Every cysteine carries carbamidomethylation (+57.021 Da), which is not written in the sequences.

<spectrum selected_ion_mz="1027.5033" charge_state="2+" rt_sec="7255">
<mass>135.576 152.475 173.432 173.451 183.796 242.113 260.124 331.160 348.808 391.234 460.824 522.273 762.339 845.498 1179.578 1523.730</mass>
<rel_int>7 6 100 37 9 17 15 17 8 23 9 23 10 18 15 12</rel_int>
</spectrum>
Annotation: 391.234 y3, 522.273 y4, 845.498 y7, 242.113 b3-H2O, 331.160 b4, 1179.578 y10, 260.124 b3, 1523.730 y14
Peptide: STAALSGDTASCSPIIMPFK
Probability correct: 90%
Chemical formula: C88H144N22O30S2
Explained intensity: 43%
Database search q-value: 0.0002
Source protein: Ensconsin (Map7, O88735)
Precursor neutral mass: 2052.992 Da
Residues the ladder does not order: S1-A3, L5-S6, G7-A10, S11-S13, P14-I16, P18-K20

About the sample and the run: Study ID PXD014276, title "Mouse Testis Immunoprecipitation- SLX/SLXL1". The sample is from Mus musculus. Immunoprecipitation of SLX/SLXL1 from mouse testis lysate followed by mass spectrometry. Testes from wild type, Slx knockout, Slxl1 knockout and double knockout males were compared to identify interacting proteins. Digestion was done with trypsin. Fragmentation | HCD.